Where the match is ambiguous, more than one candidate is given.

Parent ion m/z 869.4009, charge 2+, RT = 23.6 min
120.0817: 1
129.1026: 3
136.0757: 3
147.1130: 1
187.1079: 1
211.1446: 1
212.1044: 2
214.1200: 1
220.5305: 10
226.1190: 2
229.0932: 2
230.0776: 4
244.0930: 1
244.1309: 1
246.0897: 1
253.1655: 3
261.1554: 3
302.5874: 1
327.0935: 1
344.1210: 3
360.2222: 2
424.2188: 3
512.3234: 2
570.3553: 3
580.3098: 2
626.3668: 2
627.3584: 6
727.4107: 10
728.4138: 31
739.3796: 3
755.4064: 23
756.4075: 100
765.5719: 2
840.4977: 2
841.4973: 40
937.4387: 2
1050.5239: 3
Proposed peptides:
1. NDNMNVINNEGVYNK, probable
Mods: none
Formula: C71H112N22O27S
Error: +4.9 ppm
Explained intensity: 10%
Protein match: Cation transporting ATPase, putative (PF3D7_0727800, Q8IBH9)
Taxon: Plasmodium falciparum
Peak annotations: 129.1026 (y1-H2O); 136.0757 (Imm-Y); 147.1130 (y1); 230.0776 (b2); 244.1309 (y2-NH3); 261.1554 (y2); 327.0935 (b3-NH3); 344.1210 (b3); 424.2188 (y3); 580.3098 (y5); 937.4387 (y8); 1050.5239 (y9)

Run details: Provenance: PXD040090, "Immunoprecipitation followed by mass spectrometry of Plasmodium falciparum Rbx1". This sample is of Plasmodium falciparum 3D7 origin. The sample: genotype: episomal PfRbx1-myc expression; treatment: Myc-Trap immunoprecipitation; extract: anti-Myc immunoprecipitate eluate. Digest: trypsin. Instrument = Q Exactive HF; fragmentation = HCD.